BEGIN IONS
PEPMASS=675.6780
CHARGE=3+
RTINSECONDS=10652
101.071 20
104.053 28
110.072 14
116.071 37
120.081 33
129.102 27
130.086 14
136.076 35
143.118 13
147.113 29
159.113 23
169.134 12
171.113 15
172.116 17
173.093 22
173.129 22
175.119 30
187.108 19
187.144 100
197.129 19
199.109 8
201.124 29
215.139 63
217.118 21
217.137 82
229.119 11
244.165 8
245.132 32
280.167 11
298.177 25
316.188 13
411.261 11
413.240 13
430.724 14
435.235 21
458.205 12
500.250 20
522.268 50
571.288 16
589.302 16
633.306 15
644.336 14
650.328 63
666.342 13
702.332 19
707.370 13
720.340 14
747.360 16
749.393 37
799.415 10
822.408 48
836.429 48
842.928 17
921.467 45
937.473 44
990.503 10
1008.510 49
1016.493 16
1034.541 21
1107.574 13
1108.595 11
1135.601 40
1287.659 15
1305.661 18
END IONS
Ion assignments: imm(Q) (101.071), imm(M) (104.053), imm(Y) (136.076), internal-VA-CO (143.118), internal-SV-CO (159.113), internal-VA (171.113), internal-TA (173.093), internal-TV-CO (173.129), y1 (175.119), internal-SV (187.108), internal-LT-CO (187.144), internal-LT-H2O (197.129), internal-PT (199.109), internal-TV (201.124), internal-LT (215.139), a2 (217.137), b2 (245.132), internal-PTV-H2O (280.167), internal-PTV (298.177), y3 (435.235), b5-H2O (500.250), y4 (522.268), b6-H2O (571.288), b6 (589.302), y5-NH3 (633.306), y12-H2O 2+ (644.336), y5 (650.328), b7-H2O (702.332), b7 (720.340), y6 (749.393), y7 (836.429), y8 (937.473), y9-H2O (990.503), y9 (1008.510), y10 (1107.574), y12-H2O (1287.659)
First choice: MLTATAMPTVATSVQSPYR, 99%
Chemical formula: C87H145N23O28S2
Matched intensity: 66%
Cleavages seen: 12 of 18
Species: Homo sapiens
Neutral mass: 2024.012 Da
Stretches of unproven order: M1-L2, T3-A6, P8-T9, P17-Y18

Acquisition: Source organism: Homo sapiens. Experimental condition: material: cell line; strain: IOSE7675. Proteolysis was carried out with trypsin. Ions fragmented via HCD.